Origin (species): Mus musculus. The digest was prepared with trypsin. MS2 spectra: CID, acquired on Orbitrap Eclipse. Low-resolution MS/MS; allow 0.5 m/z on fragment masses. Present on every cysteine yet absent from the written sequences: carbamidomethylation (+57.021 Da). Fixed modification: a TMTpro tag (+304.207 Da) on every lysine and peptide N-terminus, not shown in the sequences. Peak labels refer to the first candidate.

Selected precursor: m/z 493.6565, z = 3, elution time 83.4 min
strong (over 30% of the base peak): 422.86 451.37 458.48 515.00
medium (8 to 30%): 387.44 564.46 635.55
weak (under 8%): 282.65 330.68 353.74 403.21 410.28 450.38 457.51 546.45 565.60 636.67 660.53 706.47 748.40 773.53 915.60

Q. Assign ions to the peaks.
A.
451.37	y1
564.46	y2
635.55	y3
706.47	y4
353.74	y4^2+
660.53	b4
773.53	b5
387.44	b5^2+
422.86	b6^2+
915.60	b7
458.48	b7^2+
515.00	b8^2+
565.60	y2 13C
636.67	y3 13C

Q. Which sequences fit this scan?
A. VNAAIAAIK
Estimated probability: 99%

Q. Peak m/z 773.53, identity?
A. The signal at m/z 773.53 is annotated b5: the first 5 residues (VNAAI), charge 1+.